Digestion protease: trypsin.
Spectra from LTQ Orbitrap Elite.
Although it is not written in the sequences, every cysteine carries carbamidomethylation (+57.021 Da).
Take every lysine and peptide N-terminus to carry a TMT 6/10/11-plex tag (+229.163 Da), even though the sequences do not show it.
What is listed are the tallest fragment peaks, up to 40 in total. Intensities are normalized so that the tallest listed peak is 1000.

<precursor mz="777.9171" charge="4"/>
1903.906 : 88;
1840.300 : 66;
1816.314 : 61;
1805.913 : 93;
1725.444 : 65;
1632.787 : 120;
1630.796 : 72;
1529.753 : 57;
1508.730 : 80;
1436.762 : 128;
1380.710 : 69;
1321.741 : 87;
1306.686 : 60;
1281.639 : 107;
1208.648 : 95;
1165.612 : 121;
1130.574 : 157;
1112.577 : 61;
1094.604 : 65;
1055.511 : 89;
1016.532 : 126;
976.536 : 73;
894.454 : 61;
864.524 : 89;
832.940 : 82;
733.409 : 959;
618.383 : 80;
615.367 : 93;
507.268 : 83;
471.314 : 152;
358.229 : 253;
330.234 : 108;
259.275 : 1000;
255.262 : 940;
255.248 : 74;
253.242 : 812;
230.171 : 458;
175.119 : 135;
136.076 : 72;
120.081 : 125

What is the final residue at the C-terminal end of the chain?
R, that is, arginine.

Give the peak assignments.
imm. F: 120.081
y(1)+: 175.119
whole tag: 230.171
a(1)+: 330.234
b(1)+: 358.229
b(2)+: 471.314
y(4)+: 507.268
b(3)+: 618.383
b(4)+: 733.409
y(12)++: 832.940
y(5)+: 864.524
b(14)++: 894.454
b(6)+: 976.536
b(7)-NH3+: 1016.532
y(7)+: 1094.604
b(8)-NH3+: 1130.574
y(8)+: 1208.648
y(9)+: 1321.741
y(10)+: 1436.762

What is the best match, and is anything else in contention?
QIFDSRGNPTVEVDLNTEKGQFR (prob. 0.99)

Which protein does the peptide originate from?
Enolase (MGAL_10B060766, A0A8B6C2P9), residues 10 to 32.

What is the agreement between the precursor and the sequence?
m/z calculated: 777.9174. Resulting error: -0.4 ppm.

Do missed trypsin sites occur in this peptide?
Count: 2. Location: after R6 and K19.